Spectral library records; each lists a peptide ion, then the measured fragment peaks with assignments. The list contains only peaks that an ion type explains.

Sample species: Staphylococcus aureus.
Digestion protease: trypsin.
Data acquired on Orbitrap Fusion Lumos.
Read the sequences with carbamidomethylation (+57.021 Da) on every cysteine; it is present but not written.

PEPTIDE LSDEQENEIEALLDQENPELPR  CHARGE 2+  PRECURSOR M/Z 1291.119
m/z:1879.9585 | intensity:352 | ann:y16
m/z:1523.7705 | intensity:753 | ann:y13
m/z:1394.7192 | intensity:536 | ann:y12
m/z:1323.6995 | intensity:1000 | ann:y11
m/z:1210.6130 | intensity:707 | ann:y10
m/z:1097.5116 | intensity:448 | ann:y9
m/z:982.4938 | intensity:426 | ann:y8
m/z:725.3914 | intensity:353 | ann:y6
m/z:611.3522 | intensity:668 | ann:y5
m/z:385.2493 | intensity:220 | ann:y3
m/z:373.1354 | intensity:210 | ann:int. DEQ
m/z:272.1700 | intensity:417 | ann:y2
Match confidence: 99%

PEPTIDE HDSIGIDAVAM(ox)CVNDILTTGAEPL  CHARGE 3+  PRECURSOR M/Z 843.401
m/z:1614.6760 | intensity:255 | ann:b15
m/z:1385.6161 | intensity:50 | ann:b13
m/z:1126.5088 | intensity:86 | ann:b11
m/z:979.4904 | intensity:249 | ann:b10
m/z:908.4481 | intensity:476 | ann:b9
m/z:809.3802 | intensity:288 | ann:b8
m/z:791.3666 | intensity:44 | ann:b8-H2O
m/z:738.3422 | intensity:149 | ann:b7
m/z:623.3141 | intensity:107 | ann:b6
m/z:510.2334 | intensity:38 | ann:b5
m/z:489.1781 | intensity:48 | ann:int. CVND
m/z:454.7285 | intensity:37 | ann:b9++
m/z:453.2135 | intensity:39 | ann:b4
m/z:343.1631 | intensity:37 | ann:int. NDI
m/z:258.1098 | intensity:31 | ann:int. GAE
m/z:253.0936 | intensity:37 | ann:b2
m/z:230.0793 | intensity:24 | ann:int. ND
m/z:229.1547 | intensity:1000 | ann:y2
m/z:211.1430 | intensity:25 | ann:y2-H2O
m/z:201.1230 | intensity:34 | ann:int. SI
m/z:201.0874 | intensity:27 | ann:int. AE
m/z:132.1020 | intensity:26 | ann:y1
Match confidence: 90%

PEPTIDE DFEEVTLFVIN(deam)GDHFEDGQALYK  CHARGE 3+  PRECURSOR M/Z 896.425
m/z:1607.7203 | intensity:529 | ann:y14
m/z:1494.6520 | intensity:1000 | ann:y13
m/z:1380.6180 | intensity:104 | ann:y12 M+1
m/z:1379.6252 | intensity:92 | ann:y12
m/z:1365.6348 | intensity:67 | ann:b12
m/z:1262.0613 | intensity:46 | ann:b22-H2O++
m/z:1207.5797 | intensity:96 | ann:y10
m/z:1070.4974 | intensity:128 | ann:y9
m/z:927.4335 | intensity:137 | ann:y16++
m/z:923.4405 | intensity:105 | ann:y8
m/z:918.4404 | intensity:40 | ann:y16-H2O++
m/z:794.4032 | intensity:65 | ann:y7
m/z:721.3095 | intensity:44 | ann:b6
m/z:690.3131 | intensity:47 | ann:y12++
m/z:679.3750 | intensity:167 | ann:y6
m/z:521.1863 | intensity:122 | ann:b4
m/z:461.2758 | intensity:47 | ann:int. VTLF
m/z:406.1612 | intensity:31 | ann:int. FEE
m/z:392.1454 | intensity:195 | ann:b3
m/z:362.2069 | intensity:143 | ann:int. TLF
m/z:360.2292 | intensity:48 | ann:int. LFV
m/z:358.1587 | intensity:49 | ann:int. EEV
m/z:330.1653 | intensity:40 | ann:int. EVT
m/z:312.1539 | intensity:42 | ann:int. EVT-H2O
m/z:310.1757 | intensity:129 | ann:y2
m/z:263.1020 | intensity:272 | ann:b2
m/z:261.1604 | intensity:58 | ann:int. LF
m/z:259.0917 | intensity:131 | ann:int. EE
m/z:247.1438 | intensity:61 | ann:int. FV
m/z:241.0824 | intensity:49 | ann:int. EE-H2O
m/z:235.1071 | intensity:474 | ann:a2
m/z:219.1493 | intensity:64 | ann:int. FV-CO
m/z:215.1379 | intensity:87 | ann:int. TL
m/z:201.1232 | intensity:36 | ann:int. VT
m/z:187.1439 | intensity:56 | ann:int. TL-CO
m/z:147.1124 | intensity:75 | ann:y1
m/z:136.0755 | intensity:57 | ann:Y immonium
m/z:130.0852 | intensity:32 | ann:y1-NH3
m/z:129.1018 | intensity:51 | ann:y1-H2O
m/z:120.0804 | intensity:106 | ann:F immonium
Match confidence: 99%